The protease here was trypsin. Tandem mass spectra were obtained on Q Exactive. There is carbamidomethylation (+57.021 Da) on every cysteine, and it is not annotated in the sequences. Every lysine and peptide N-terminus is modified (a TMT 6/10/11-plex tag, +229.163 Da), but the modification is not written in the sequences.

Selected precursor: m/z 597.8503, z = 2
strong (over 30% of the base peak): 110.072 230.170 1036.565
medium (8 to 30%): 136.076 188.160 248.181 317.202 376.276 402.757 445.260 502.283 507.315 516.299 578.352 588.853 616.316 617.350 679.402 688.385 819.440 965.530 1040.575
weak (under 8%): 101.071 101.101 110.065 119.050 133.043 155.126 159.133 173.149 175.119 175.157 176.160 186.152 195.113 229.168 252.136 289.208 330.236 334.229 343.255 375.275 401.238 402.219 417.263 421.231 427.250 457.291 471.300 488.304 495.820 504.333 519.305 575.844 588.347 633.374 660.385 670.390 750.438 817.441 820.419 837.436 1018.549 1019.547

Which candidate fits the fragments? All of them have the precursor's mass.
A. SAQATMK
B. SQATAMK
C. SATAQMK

B (SQATAMK).

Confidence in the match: very high, 99%
Annotation: 101.071 [Q immonium], 230.170 [whole tag], 289.208 [a1], 317.202 [b1], 376.276 [y1], 417.263 [a2], 427.250 [b2-H2O], 445.260 [b2], 488.304 [a3], 507.315 [y2], 516.299 [b3], 578.352 [y3], 588.853 [precursor-H2O(2+)], 617.350 [b4], 660.385 [a5], 679.402 [y4], 688.385 [b5], 750.438 [y5]